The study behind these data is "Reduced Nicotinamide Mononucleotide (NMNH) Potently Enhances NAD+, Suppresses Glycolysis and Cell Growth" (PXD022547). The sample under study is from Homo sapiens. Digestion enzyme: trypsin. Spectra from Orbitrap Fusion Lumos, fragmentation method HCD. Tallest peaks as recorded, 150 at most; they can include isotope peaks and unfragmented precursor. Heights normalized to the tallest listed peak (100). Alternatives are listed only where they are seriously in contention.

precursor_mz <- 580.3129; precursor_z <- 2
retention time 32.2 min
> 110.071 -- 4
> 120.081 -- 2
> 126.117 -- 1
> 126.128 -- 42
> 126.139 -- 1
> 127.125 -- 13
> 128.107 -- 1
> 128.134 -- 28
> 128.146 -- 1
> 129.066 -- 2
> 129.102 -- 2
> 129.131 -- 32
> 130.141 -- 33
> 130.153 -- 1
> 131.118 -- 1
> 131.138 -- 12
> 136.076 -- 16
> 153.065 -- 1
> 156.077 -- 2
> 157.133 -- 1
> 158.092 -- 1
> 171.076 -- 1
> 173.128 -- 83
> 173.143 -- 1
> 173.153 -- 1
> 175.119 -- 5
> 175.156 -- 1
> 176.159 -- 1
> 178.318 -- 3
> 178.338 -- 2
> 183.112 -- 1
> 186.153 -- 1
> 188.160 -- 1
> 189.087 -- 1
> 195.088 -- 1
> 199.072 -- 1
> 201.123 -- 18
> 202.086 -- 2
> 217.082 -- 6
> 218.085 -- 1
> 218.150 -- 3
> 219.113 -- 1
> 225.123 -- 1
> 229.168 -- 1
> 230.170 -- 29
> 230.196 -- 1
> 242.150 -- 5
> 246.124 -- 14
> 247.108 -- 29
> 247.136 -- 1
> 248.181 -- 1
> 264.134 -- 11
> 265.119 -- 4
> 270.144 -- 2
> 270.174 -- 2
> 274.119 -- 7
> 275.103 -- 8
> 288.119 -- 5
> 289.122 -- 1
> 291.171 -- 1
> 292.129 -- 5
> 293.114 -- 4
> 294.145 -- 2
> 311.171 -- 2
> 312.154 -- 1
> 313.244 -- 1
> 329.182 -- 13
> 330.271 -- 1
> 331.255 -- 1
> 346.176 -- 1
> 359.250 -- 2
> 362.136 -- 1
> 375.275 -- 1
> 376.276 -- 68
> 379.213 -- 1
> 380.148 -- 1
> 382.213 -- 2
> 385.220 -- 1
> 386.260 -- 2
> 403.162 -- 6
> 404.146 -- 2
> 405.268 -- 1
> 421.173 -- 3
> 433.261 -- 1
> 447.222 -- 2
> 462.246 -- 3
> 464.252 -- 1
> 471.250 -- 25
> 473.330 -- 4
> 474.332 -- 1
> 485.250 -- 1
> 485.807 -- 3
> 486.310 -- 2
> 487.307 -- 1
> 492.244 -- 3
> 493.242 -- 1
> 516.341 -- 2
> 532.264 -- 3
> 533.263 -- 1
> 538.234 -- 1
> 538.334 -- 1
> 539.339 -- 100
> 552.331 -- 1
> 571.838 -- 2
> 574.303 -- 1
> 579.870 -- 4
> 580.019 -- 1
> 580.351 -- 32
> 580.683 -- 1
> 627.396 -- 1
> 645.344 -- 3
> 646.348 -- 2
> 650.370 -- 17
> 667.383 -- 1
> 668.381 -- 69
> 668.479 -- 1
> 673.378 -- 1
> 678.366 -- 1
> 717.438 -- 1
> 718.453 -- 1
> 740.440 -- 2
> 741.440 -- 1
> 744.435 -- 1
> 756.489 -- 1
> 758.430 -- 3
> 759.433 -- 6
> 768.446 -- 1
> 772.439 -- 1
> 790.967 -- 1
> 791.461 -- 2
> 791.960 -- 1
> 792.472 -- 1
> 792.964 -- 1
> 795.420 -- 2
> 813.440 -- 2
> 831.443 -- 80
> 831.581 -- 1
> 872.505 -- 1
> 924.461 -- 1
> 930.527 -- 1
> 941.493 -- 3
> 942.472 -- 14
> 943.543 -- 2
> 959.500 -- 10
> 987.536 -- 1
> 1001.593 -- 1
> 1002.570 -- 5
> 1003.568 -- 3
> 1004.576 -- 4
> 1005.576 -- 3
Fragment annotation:
376.276	y1 +K[TMT6plex]
539.339	y2 +Y
668.381	y3 +E
831.443	y4 +Y
959.500	y5 +Q
201.123	b2 +SL
329.182	b3 +Q
492.244	b4 +Y
359.250	y1-NH3
650.370	y3-H2O
813.440	y4-H2O
941.493	y5-H2O
942.472	y5-NH3
471.250	y5-H2O++
183.112	b2-H2O
311.171	b3-H2O
312.154	b3-NH3
173.128	a2
464.252	a4
242.150	internal-LQ
264.134	internal-QY-CO
265.119	internal-YE-CO
275.103	internal-YE-H2O
292.129	internal-QY
293.114	internal-YE
403.162	internal-QYE-H2O
421.173	internal-QYE
136.076	imm. Y
230.170	intact tag
126.117	tag reporter
126.128	tag reporter
127.125	tag reporter
128.134	tag reporter
129.131	tag reporter
130.141	tag reporter
131.138	tag reporter
Leading candidate: SLQYEYK[TMT6plex] [probable, 95%]
Chemical formula: C51[13C]4H83N10[15N]O16; Calculated monoisotopic mass: 1158.6124 Da; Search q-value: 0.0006; Protein match: U5 small nuclear ribonucleoprotein 200 kDa helicase (SNRNP200, O75643); Residues: 8-14; Protein's organism: Homo sapiens; Order not fixed by the main ion series: S1-L2